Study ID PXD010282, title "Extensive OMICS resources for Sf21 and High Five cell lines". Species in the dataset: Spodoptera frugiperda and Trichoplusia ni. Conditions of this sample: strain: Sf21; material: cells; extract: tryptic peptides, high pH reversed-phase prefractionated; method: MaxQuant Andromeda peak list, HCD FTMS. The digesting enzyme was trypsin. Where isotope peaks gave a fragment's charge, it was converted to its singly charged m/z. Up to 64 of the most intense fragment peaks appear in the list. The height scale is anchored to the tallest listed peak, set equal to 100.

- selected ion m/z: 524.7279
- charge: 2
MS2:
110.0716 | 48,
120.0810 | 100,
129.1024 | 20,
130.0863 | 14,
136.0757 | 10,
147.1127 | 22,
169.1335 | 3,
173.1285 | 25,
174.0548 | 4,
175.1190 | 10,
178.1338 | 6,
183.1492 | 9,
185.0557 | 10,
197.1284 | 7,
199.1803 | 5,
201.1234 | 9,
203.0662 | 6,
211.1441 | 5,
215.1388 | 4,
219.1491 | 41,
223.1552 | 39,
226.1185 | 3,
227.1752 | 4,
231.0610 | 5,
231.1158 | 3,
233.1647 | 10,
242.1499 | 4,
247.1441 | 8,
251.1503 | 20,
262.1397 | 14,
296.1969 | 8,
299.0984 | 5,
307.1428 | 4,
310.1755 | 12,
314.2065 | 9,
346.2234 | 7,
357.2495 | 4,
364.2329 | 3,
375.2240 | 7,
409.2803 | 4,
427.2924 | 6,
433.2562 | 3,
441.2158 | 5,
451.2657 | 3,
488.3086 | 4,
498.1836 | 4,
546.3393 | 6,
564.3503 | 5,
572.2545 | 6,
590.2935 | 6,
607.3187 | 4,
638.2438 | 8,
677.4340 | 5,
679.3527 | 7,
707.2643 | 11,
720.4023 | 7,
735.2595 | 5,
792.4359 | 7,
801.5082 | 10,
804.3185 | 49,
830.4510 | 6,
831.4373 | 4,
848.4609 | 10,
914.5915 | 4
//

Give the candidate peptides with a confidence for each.
DDFVMMYK
Probability correct: 98%
Runners-up: none close

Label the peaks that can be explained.
147.11 y1 | 310.18 y2 | 441.22 y3 | 572.25 y4 | 231.06 b2 | 129.10 y1-H2O | 130.09 y1-NH3 | 203.07 a2 | 120.08 F immonium | 136.08 Y immonium

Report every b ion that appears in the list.
b2.

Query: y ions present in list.
y1, y2, y3 and y4.

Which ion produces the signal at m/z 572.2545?
The annotation at m/z 572.2545 is y4, which stands for the last 4 residues (MMYK), charge 1+.

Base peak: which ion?
The ion F immonium gives the peak at m/z 120.0810; it corresponds to the immonium ion of phenylalanine.